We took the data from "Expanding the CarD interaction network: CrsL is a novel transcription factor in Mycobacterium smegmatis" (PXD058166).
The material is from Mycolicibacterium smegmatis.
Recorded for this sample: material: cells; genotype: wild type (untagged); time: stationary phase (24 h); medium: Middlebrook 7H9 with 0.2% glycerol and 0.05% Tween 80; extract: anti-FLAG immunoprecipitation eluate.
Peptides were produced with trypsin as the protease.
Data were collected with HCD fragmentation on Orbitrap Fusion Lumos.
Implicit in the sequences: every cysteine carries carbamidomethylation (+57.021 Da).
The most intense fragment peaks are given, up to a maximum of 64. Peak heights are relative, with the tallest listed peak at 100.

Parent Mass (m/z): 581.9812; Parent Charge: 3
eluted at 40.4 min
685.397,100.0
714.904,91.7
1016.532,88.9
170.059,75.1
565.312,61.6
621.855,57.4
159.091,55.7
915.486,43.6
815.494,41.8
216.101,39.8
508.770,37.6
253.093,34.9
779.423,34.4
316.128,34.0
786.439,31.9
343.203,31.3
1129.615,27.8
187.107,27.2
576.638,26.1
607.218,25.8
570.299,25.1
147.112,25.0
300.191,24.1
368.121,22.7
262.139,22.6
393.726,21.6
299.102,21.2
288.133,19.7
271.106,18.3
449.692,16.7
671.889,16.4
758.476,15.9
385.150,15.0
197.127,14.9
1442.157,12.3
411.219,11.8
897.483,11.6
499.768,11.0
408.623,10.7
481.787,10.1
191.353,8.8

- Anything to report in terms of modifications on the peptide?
  No modification to report.

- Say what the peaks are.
  - 685.397: y6
- 343.203: y6 2+
- 786.439: y7 +T
- 393.726: y7 2+
- 915.486: y8 +E
- 1016.532: y9 +T
- 508.770: y9 2+
- 1129.615: y10 +L
- 565.312: y10 2+
- 621.855: y11 2+ +L
- 714.904: y13 2+ +SV
- 779.423: y14 2+ +E
- 316.128: b2 +WE
- 897.483: y8-H2O
- 499.768: y9-H2O 2+
- 385.150: b3-H2O
- 288.133: a2
- 187.107: internal SV
- 300.191: internal SVL
- 159.091: immonium W

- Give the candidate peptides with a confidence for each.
  1. WESVLLTETPEKVGR [99%]

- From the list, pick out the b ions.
  b2.